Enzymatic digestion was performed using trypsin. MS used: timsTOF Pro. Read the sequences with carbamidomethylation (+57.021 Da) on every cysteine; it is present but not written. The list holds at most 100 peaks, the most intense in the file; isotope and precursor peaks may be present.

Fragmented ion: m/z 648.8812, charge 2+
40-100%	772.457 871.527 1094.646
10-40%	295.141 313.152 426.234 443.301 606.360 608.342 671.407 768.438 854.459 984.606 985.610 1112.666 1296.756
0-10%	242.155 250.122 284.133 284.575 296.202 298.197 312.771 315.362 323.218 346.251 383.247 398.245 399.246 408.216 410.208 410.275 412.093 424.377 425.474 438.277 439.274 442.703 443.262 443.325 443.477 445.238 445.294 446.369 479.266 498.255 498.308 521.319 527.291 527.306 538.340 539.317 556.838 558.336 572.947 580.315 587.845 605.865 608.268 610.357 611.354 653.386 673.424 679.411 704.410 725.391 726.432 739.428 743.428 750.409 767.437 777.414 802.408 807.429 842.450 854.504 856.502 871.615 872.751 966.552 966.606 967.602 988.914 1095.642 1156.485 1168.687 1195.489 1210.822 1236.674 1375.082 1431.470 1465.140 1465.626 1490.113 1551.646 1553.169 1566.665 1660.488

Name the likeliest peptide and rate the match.
1. SPQIVTLDPAKK | 99%

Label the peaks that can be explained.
[(295.141, "b3-H2O"), (313.152, "b3"), (346.251, "y3"), (426.234, "b4"), (443.301, "y4"), (539.317, "internal PQIVT"), (556.838, "y10 2+"), (608.342, "b6-H2O"), (671.407, "y6"), (739.428, "b7"), (772.457, "y7"), (854.459, "b8"), (854.504, "y8-NH3"), (871.527, "y8"), (966.606, "y9-H2O"), (967.602, "y9-H2O isotope"), (984.606, "y9"), (985.610, "y9 isotope"), (1094.646, "y10-H2O"), (1095.642, "y10-H2O isotope"), (1112.666, "y10"), (1296.756, "precursor")]